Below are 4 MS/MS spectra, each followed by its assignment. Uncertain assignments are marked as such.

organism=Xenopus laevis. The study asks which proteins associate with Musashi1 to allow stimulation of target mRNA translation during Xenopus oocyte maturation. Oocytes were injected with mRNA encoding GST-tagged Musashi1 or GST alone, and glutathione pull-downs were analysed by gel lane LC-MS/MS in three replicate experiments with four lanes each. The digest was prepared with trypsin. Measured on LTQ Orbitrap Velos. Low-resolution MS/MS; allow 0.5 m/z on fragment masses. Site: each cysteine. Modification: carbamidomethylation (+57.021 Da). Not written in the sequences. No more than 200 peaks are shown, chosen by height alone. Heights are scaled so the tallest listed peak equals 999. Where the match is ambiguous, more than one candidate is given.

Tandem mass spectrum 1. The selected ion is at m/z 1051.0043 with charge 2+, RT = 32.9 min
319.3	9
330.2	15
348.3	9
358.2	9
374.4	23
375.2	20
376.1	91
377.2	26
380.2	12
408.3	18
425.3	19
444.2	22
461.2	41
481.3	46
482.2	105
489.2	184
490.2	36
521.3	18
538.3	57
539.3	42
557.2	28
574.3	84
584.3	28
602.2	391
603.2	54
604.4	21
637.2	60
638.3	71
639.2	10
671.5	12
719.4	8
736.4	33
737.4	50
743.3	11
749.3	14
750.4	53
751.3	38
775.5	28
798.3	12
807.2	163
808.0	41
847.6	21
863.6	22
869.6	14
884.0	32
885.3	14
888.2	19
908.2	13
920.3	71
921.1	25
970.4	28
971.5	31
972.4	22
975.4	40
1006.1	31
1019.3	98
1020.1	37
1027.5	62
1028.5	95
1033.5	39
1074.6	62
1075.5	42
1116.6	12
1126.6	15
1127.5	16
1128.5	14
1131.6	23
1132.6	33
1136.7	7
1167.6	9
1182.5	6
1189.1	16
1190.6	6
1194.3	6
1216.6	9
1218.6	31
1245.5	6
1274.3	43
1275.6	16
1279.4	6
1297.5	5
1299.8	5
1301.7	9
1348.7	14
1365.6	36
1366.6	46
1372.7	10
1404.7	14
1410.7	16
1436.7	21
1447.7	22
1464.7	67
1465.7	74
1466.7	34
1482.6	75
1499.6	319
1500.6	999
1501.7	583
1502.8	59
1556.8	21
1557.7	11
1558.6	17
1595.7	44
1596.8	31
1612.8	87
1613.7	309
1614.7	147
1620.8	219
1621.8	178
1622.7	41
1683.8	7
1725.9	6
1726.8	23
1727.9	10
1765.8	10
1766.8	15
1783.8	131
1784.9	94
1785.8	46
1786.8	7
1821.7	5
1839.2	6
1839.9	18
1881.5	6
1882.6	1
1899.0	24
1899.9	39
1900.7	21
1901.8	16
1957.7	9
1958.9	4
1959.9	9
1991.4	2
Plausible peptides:
1. DM[Dioxidation]IILPEMVGSM[Oxidation]VGVYNGK (less likely)
Peak labels: 481.3 y4, 637.2 y6, 736.4 y7, 975.4 b8, 1027.5 y10, 1074.6 b9, 1075.5 b9 iso1, 1131.6 b10, 1218.6 b11, 1365.6 b12, 1436.7 a13, 1447.7 b13-NH3, 1464.7 b13, 1465.7 y14-H2O, 1620.8 b15, 1621.8 b15 iso1, 1783.8 b16, 1784.9 b16 iso1

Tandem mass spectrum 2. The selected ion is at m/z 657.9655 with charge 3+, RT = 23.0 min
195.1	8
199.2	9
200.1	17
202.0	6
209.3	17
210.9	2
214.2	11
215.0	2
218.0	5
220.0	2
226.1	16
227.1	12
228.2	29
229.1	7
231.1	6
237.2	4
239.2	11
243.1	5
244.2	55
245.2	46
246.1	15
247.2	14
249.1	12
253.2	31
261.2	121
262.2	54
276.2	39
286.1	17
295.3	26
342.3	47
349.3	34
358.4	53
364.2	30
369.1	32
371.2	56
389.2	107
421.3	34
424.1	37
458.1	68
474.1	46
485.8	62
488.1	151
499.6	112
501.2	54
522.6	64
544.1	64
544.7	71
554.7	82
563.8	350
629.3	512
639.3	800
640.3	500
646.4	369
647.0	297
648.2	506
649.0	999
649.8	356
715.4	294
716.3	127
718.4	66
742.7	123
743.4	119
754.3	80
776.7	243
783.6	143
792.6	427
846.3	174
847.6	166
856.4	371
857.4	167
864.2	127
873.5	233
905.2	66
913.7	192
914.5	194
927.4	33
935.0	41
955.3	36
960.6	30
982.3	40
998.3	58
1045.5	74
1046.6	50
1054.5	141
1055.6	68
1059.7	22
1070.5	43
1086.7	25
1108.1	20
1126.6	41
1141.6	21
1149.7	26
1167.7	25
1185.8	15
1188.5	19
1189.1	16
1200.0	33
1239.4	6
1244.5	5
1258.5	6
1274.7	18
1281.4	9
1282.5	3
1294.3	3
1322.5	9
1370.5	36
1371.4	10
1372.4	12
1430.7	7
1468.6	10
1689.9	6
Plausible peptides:
1. M[Dioxidation]SM[Oxidation]KEVDEQMLNVQNK (highly likely)
Peak labels: 261.2 y2, 389.2 y3, 488.1 y4, 499.6 b8++, 554.7 b9-H2O++, 563.8 b9++, 629.3 b10++, 715.4 y6, 716.3 y6 iso1, 742.7 b12++, 754.3 b6, 792.6 b13++, 846.3 y7, 856.4 b14++, 913.7 b15++, 998.3 b8, 1370.5 b11, 1371.4 b11 iso1

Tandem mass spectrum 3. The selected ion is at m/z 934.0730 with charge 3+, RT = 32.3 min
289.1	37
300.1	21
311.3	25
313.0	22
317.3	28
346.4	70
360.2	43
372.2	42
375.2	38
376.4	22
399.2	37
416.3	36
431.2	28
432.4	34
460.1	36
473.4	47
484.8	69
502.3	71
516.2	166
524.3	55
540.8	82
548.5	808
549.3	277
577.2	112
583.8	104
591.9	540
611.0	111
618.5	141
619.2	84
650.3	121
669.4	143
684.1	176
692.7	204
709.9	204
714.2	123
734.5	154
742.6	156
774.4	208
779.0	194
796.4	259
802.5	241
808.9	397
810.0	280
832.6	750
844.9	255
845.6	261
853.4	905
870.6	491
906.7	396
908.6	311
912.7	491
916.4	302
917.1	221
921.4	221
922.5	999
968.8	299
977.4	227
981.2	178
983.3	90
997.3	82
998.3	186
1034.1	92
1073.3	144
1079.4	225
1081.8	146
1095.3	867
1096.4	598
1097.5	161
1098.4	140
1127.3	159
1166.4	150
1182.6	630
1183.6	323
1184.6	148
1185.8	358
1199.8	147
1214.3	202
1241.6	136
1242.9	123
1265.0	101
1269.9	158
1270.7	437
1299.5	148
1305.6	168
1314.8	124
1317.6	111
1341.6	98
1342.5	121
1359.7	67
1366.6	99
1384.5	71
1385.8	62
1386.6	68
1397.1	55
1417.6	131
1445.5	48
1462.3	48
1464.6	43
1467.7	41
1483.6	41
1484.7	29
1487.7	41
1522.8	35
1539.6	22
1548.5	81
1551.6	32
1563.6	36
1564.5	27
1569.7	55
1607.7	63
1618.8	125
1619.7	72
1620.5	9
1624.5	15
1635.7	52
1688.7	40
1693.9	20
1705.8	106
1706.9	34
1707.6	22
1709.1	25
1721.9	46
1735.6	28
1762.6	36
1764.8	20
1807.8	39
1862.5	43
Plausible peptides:
1. SM[Oxidation]DHFDDIGPSVVMASPGMM[Dioxidation]QSGLSR (less likely)
2. SM[Oxidation]DHFDDIGPSVVMASPGM[Dioxidation]MQSGLSR (less likely)
The doubt is over which residue is modified.
Peak labels, taking the likeliest candidate: 375.2 y3, 502.3 y5-NH3, 548.5 y10++, 591.9 y11++, 692.7 y13++, 742.6 y14++, 774.4 b14++, 853.4 b16++, 912.7 y18++, 921.4 b18-H2O++, 968.8 y19++, 977.4 b8, 998.3 y9, 1095.3 y10, 1096.4 y10 iso1, 1182.6 y11, 1183.6 y11 iso1, 1269.9 b24++, 1299.5 b12-H2O, 1317.6 b12, 1384.5 y13, 1483.6 y14, 1484.7 y14 iso1, 1618.8 b15, 1619.7 b15 iso1, 1705.8 b16, 1706.9 b16 iso1

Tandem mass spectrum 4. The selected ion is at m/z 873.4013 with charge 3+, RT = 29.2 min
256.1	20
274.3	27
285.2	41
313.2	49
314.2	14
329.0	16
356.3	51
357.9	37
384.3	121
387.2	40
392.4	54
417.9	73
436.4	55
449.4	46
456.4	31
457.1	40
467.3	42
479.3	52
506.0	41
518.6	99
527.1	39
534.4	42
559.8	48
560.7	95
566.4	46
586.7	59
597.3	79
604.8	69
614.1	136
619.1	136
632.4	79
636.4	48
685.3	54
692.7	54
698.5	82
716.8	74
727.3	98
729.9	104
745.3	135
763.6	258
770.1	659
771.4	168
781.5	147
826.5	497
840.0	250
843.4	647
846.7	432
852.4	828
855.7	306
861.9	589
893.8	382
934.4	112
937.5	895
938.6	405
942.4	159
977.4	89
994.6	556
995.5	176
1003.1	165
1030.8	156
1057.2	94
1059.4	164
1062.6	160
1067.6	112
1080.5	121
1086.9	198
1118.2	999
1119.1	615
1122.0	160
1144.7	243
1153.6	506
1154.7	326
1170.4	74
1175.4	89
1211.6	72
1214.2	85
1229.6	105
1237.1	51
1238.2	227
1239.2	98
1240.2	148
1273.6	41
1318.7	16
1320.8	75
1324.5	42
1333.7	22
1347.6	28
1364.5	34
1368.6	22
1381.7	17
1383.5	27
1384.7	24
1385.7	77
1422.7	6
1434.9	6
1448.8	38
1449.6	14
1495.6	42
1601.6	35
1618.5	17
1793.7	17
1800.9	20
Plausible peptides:
1. AAGLATM[Oxidation]ISTM[Dioxidation]RPDIDNMDEYVR (more likely than not)
Peak labels: 274.3 y2, 285.2 a4, 313.2 b4, 384.3 b5, 566.4 y4, 632.4 b7, 727.3 b8-H2O, 745.3 b8, 826.5 y21+++, 843.4 y13++, 846.7 b16++, 893.8 y14++, 937.5 y15++, 1067.6 y17++, 1118.2 y18++, 1144.7 y19-H2O++, 1153.6 y19++, 1229.6 y21-H2O++